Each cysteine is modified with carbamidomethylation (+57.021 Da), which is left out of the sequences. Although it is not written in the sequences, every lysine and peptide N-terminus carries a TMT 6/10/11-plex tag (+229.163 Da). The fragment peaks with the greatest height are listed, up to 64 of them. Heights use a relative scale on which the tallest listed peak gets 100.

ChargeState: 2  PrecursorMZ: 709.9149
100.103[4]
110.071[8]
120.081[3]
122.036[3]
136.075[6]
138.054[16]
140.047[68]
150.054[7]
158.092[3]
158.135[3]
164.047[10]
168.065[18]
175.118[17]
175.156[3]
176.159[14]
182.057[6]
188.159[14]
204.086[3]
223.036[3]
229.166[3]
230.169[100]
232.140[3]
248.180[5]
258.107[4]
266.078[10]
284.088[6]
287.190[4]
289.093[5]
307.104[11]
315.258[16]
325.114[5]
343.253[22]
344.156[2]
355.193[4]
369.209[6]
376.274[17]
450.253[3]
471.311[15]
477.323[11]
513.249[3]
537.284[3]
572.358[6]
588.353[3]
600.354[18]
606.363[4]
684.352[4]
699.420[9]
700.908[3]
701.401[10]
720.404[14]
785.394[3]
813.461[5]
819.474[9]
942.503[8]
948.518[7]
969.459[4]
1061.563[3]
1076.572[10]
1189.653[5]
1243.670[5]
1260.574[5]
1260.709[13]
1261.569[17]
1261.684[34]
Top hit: LQEVNETK - 0.99
Theoretical neutral mass: 1417.8182 Da
Mass error: -2.1 ppm
Intensity explained: 43%
Bond coverage: 7 of 7
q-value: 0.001
Source protein: Rho GTPase-activating protein 26 (NEMVEDRAFT_v1g201260, A7RS04)
Location: 185-192
Order not shown by the fragments: none
Fragment ions: {"230.169": "cleaved tag", "315.258": "a1", "343.253": "b1", "376.274": "y1", "471.311": "b2", "477.323": "y2", "572.358": "a3", "588.353": "y3-18", "600.354": "b3", "606.363": "y3", "699.420": "b4", "700.908": "precursor-18^2+", "701.401": "precursor-17^2+", "720.404": "y4", "813.461": "b5", "819.474": "y5", "942.503": "b6", "948.518": "y6", "1076.572": "y7"}

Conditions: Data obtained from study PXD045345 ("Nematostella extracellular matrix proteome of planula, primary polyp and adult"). organism=Nematostella vectensis. Recorded for this sample: material: decellularized mesoglea (extracellular matrix). Protein cleavage by trypsin. Instrument: Q Exactive.